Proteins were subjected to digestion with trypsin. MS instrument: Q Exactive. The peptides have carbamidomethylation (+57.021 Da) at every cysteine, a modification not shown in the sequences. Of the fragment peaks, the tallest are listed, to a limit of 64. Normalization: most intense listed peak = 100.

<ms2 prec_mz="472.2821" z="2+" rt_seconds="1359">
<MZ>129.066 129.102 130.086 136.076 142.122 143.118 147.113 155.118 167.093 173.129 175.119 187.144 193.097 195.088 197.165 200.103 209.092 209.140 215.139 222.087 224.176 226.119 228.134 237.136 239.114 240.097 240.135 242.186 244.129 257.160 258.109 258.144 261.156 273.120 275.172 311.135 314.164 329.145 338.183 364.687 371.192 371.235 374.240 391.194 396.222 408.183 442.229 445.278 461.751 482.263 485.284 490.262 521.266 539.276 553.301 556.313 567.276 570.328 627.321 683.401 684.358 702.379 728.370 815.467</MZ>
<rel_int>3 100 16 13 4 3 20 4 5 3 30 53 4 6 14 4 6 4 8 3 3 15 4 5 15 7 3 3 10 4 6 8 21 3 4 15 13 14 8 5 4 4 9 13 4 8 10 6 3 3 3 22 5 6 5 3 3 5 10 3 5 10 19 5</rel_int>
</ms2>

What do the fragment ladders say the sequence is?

Neutral precursor mass: 942.550 Da, from m/z 472.2821 at charge 2+.

The y ladder begins at 19.018 (water plus a proton) and is read from the C-terminus:
y1 147.113: +128.095 = K
y2 261.156: +114.043 = N
y3 374.240: +113.084 = L/I
y4 445.278: +71.038 = A
y6 702.379: +257.101 = tentatively A + W, or C(+57.02) + P, or E + Q, order unknown
y7 815.467: +113.088 = L/I
End of the y ladder to MH+: 128.09 = K

b ladder from the N-terminus, baseline proton = 1.007:
b2 242.186: +241.179 = tentatively K + L/I, order unknown
b? 570.328: +328.142 = a gap (residues unknown)
b? 683.401: +113.073 = L/I
From the end of the b ladder to the whole peptide (MH+, less water): 242.15 = tentatively E + L/I, or K + N, order unknown

Sequence with mass gaps: KL<gap 257.101>ALNK. L = Leu or Ile.

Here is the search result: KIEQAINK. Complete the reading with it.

The gap of 257.101 is EQ, calculated 257.101.
The peptide's calculated mass is 942.550 Da.

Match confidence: almost certain, 99%
Peaks accounted for:
129.10	y1-18
130.09	y1-17
147.11	y1
224.18	b2-18
242.19	b2
244.13	y2-17
261.16	y2
311.14	int(EQA-18)
329.15	int(EQA)
371.19	int(IEQ)
374.24	y3
442.23	int(IEQA)
445.28	y4
482.26	b4-17
553.30	b5-17
556.31	y5-17
570.33	b5
683.40	b6
702.38	y6
815.47	y7